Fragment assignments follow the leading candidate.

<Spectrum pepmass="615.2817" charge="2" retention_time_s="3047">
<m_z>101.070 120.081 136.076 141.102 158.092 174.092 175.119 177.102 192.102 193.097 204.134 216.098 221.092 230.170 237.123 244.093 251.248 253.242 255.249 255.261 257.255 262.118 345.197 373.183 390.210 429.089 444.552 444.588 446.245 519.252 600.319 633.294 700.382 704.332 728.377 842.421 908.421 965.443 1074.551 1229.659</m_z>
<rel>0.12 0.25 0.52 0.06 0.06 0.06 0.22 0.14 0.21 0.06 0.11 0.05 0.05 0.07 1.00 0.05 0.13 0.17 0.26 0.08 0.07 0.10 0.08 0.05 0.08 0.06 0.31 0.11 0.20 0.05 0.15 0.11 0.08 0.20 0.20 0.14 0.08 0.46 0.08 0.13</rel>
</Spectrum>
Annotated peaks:
ion	m/z
y1	175.119
y3	390.210
y4	519.252
y5	633.294
y6	704.332
y8	908.421
y9	965.443
y1-NH3	158.092
y3-NH3	373.183
a2	237.123
YG-CO internal	193.097
NT internal	216.098
YG internal	221.092
NE internal	244.093
GGF internal	262.118
imm(F)	120.081
imm(Y)	136.076
Match: TYGGFANENTR - firm, 99%
PTMs: none
Chemical formula: C52H76N16O19
Theoretical neutral mass: 1228.5473 Da
Intensity explained: 53%
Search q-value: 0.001
Source protein: Heme binding protein 2 (A0A3Q2G4X8)
Measured neutral mass: 1228.549 Da
Stretches of unproven order: T1-Y2, G4-F5, N9-T10

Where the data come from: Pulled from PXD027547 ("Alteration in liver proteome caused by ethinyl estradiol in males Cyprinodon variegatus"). Taxon: Cyprinodon variegatus. Recorded for this sample: run type: fraction series; material: liver; sex: male; TMT mix: 5 ethinyl estradiol 100 ng/L pools and 5 solvent control (DMSO) pools; time: 7 days exposure. Digestion protease: trypsin. The data come from LTQ Orbitrap Elite.